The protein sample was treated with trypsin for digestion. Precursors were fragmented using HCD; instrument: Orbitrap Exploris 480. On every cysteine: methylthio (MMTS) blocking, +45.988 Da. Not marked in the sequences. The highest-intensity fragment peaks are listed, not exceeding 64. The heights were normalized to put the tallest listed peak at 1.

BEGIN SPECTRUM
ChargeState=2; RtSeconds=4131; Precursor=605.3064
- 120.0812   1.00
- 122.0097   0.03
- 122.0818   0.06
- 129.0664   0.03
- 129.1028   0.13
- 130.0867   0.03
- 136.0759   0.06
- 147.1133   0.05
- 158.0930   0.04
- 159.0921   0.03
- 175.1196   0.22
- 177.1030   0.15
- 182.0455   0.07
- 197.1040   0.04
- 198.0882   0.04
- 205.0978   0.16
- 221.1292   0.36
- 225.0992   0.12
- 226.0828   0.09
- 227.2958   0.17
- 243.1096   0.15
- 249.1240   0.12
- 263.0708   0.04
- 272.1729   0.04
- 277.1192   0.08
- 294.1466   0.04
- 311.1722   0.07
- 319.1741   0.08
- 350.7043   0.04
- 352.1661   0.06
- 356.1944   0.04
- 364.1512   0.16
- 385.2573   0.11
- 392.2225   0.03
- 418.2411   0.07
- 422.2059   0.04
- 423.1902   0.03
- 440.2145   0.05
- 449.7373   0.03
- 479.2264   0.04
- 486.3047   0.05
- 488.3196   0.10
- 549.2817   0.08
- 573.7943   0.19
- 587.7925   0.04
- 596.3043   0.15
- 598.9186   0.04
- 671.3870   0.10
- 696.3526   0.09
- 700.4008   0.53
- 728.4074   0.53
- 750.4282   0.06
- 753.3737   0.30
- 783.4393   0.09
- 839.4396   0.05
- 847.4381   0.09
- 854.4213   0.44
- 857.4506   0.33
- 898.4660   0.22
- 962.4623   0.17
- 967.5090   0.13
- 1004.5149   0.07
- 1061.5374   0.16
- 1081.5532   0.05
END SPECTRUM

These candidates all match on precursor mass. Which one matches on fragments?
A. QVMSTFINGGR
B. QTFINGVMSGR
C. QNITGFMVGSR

Chosen: C (QNITGFMVGSR).

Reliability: 99%
Ions assigned:
120.0812,imm F
158.0930,y1-NH3
175.1196,y1
225.0992,b2-H2O
226.0828,b2-NH3
243.1096,b2
319.1741,y3
356.1944,b3
418.2411,y4
440.2145,b4-NH3
549.2817,y5
596.3043,prec-H2O^2
696.3526,y6
753.3737,y7
854.4213,y8
967.5090,y9
1081.5532,y10